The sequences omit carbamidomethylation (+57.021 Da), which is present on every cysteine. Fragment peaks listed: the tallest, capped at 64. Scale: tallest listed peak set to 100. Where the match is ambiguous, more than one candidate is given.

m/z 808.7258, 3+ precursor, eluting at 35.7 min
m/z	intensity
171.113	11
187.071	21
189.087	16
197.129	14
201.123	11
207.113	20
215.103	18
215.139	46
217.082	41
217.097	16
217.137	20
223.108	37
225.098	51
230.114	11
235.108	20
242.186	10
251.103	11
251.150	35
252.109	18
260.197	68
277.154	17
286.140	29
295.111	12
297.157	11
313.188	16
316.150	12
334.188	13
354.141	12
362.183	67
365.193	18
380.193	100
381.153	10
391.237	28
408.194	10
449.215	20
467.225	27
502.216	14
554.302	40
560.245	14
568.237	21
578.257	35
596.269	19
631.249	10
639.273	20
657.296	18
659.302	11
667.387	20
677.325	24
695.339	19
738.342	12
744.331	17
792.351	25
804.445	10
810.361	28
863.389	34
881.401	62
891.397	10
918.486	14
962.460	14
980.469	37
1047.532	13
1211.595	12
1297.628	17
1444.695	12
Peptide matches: {"ELHSEVDAVFSYENHLYMIK": 0.99}
Modifications: none
Precursor mass error: +3.6 ppm
Explained intensity: 83%
Cleavages seen: 15 of 19
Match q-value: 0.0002
Neutral mass: 2423.156 Da
Fragment annotation: {"171.113": "internal-AV", "187.071": "internal-DA", "189.087": "internal-SE-CO", "207.113": "internal-FS-CO", "215.103": "internal-VD", "215.139": "a2", "217.082": "internal-SE", "217.097": "internal-FS-H2O", "223.108": "internal-SY-CO", "225.098": "internal-HS", "235.108": "internal-FS", "242.186": "y2-H2O", "251.103": "internal-SY", "251.150": "internal-LH", "252.109": "internal-NH", "260.197": "y2", "277.154": "internal-LY", "286.140": "internal-VDA", "295.111": "internal-YM", "316.150": "internal-SEV", "354.141": "internal-HSE", "362.183": "b3-H2O", "365.193": "internal-NHL", "380.193": "b3", "381.153": "internal-ENH", "391.237": "y3", "408.194": "internal-LYM", "449.215": "b4-H2O", "467.225": "b4", "554.302": "y4", "578.257": "b5-H2O", "596.269": "b5", "667.387": "y5", "677.325": "b6-H2O", "695.339": "b6", "792.351": "b7-H2O", "804.445": "y6", "810.361": "b7", "863.389": "b8-H2O", "881.401": "b8", "918.486": "y7", "962.460": "b9-H2O", "980.469": "b9", "1047.532": "y8", "1297.628": "y10", "1444.695": "y11"}

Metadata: Protein digestion was performed with trypsin. Fragmentation was carried out by HCD, with Q Exactive as the instrument.